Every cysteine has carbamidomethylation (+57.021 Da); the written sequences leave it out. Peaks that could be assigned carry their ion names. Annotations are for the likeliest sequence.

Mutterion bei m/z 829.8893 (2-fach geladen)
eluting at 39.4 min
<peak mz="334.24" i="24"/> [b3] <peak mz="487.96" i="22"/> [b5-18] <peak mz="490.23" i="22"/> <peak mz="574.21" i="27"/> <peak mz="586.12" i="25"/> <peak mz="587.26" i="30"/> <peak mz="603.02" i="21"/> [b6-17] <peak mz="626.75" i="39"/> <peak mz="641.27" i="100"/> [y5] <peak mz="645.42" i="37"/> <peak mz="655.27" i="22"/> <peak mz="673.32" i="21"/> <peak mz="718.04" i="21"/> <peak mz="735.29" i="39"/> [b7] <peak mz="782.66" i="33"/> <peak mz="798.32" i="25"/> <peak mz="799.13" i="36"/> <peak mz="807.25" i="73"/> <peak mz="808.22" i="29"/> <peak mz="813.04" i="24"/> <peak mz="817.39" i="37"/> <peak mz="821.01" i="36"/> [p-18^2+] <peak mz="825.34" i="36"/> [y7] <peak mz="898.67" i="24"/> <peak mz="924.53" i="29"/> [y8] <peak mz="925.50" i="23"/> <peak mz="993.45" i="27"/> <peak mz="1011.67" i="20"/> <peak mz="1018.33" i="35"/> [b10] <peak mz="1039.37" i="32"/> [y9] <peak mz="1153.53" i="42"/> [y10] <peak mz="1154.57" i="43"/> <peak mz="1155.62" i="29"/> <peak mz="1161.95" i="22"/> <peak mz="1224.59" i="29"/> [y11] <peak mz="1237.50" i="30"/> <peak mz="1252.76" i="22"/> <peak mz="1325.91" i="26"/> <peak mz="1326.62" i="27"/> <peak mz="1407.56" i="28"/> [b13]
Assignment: M[Oxidation]DATANDVPSPYEVK[Label:13C(6)] 0.99
Modifications: oxidation on M1 and a heavy SILAC label on K15
Intensity explained: 37%
Bond coverage: 8 of 14
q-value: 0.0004

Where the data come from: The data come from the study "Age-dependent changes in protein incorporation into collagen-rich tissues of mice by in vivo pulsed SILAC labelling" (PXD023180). The sample is from Mus musculus. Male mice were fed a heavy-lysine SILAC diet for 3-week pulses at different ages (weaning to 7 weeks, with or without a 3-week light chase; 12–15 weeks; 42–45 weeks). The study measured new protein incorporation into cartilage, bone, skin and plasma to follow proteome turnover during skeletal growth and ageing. Sample details: treatment: pulsed SILAC heavy lysine diet. Digestion: trypsin. These are CID spectra. Fragments were measured at unit resolution, so match them within 0.5 m/z.